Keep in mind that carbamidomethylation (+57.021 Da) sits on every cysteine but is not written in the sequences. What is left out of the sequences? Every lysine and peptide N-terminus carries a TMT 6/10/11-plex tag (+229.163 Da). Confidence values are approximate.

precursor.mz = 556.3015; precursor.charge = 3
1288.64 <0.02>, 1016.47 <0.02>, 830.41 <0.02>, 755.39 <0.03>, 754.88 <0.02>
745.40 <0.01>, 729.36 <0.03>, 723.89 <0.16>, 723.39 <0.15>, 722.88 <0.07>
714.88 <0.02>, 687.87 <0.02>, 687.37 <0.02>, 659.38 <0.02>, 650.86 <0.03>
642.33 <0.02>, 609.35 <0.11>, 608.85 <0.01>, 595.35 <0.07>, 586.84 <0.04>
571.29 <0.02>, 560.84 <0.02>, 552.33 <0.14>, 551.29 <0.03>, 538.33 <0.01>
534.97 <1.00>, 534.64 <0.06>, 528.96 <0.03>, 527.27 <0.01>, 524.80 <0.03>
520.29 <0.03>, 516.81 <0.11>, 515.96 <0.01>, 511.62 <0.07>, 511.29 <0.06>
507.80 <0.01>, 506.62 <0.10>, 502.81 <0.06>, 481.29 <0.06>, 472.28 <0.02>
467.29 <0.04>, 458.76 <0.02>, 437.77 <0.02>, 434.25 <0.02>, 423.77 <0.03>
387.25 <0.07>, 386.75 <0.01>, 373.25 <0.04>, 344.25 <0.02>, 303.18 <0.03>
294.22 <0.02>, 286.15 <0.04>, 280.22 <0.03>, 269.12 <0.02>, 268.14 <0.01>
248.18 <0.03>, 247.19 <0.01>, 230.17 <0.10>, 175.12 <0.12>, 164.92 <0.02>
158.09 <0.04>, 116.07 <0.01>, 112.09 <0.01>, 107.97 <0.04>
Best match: KGETSAANM(+15.99)QR
Probability correct: 99%
Mods: oxidation on M9
Formula: C62[13C]8H121N19[15N]2O23S
Bond coverage: 9 of 10
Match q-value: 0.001
Protein match: DNA ligase (Lig1, Q3U4X8)
Measured neutral mass: 1665.883 Da
Stretches of unproven order: G2-E3
Ion assignments:
- Imm-R-17, 112.09
- y1-17, 158.09
- y1, 175.12
- cleaved tag, 230.17
- y2-17, 286.15
- b1(2+), 294.22
- y2, 303.18
- b3(2+), 387.25
- b4(2+), 437.77
- b5-18(2+), 472.28
- b5(2+), 481.29
- b6-18(2+), 507.80
- b6(2+), 516.81
- p-64(3+), 534.97
- b7(2+), 552.33
- y5-64, 571.29
- b8(2+), 609.35
- y6-64, 642.33
- y7-64, 729.36
- y8-64, 830.41
- y10-64, 1016.47

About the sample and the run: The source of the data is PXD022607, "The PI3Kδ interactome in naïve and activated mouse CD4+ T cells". The analysed material came from Mus musculus. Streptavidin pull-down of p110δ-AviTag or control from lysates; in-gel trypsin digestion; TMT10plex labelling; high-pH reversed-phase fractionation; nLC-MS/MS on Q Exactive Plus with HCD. Sample details: material: CD4+ T cell blasts; extract: streptavidin affinity purification; mixed: p110δ-AviTag vs control pull-down, unstimulated vs TCR-stimulated. Proteolysis was carried out with trypsin. These are HCD spectra acquired on Q Exactive Plus.